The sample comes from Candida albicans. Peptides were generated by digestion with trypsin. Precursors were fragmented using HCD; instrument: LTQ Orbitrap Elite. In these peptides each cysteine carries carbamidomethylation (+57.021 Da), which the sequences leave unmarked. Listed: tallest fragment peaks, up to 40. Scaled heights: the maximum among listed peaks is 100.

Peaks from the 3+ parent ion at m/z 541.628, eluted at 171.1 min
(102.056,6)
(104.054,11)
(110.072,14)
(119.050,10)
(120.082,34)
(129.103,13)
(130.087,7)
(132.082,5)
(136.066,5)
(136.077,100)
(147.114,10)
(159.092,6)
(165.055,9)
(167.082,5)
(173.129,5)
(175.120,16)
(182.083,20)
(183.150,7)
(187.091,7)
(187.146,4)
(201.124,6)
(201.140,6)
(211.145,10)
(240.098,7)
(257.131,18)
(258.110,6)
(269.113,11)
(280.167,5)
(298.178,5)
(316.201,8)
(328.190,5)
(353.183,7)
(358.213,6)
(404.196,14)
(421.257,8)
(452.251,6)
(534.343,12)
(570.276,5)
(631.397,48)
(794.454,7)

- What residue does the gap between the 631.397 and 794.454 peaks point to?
  The residue mass of tyrosine (Y) is 163.063, which matches the gap of 163.057.

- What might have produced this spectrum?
  * EQIVDMLYPLFVR, 99%

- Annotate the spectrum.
  175.120 -> y1, 421.257 -> y3, 534.343 -> y4, 631.397 -> y5, 316.201 -> y5^2, 794.454 -> y6, 258.110 -> b2, 240.098 -> b2-18, 353.183 -> b3-18, 452.251 -> b4-18, 102.056 -> a1, 183.150 -> int. PL-28, 211.145 -> int. PL, 328.190 -> int. IVD, 358.213 -> int. PLF, 104.054 -> imm. M, 120.082 -> imm. F, 136.077 -> imm. Y

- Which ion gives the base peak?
  mz=136.077; ion=imm. Y; description=the immonium ion of tyrosine

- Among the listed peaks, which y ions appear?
  y1, y3, y4, y5 and y6.

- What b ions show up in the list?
  b2.